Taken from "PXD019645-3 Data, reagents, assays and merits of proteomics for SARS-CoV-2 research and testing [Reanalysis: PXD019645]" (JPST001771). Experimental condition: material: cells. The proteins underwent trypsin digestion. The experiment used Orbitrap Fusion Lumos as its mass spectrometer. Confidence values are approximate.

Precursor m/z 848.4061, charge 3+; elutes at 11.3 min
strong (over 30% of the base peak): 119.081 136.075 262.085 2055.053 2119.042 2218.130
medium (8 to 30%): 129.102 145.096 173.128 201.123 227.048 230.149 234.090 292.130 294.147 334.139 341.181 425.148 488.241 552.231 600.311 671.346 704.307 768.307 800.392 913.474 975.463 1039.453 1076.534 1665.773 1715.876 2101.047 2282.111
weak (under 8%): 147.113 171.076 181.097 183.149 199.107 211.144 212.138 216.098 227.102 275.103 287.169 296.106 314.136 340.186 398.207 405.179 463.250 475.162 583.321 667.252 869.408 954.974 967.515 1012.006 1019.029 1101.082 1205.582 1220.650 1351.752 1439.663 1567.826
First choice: TC[Carbamidomethyl]YPLESRPSLSLGTITDEEM[Oxidation]K
Probability: 0.90
Mods: carbamidomethylation on C2 and oxidation on M21; Chemical formula: C107H175N27O40S2; Precursor error: +1.3 ppm; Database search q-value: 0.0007; Precursor neutral mass: 2542.196 Da; Residues whose order the peaks leave open: T1-C2, P4-L13, G14-I16
Fragment annotation: 129.102: y1-H2O, 136.075: imm(Y), 147.113: y1, 173.128: internal SL-CO, 183.149: internal PL-CO, 201.123: internal SL, 211.144: internal PL, 230.149: y2-CH4SO, 234.090: a2, 262.085: b2, 294.147: y2, 340.186: internal PLE, 405.179: y3-H2O, 425.148: b3, 475.162: internal TDEE, 552.231: y4, 583.321: internal PLESR, 667.252: y5, 704.307: y6-CH4SO, 768.307: y6, 975.463: y9-CH4SO, 1039.453: y9, 1715.876: y16-CH4SO, 2055.053: y19-CH4SO, 2101.047: y19-H2O, 2119.042: y19, 2218.130: y20-CH4SO, 2282.111: y20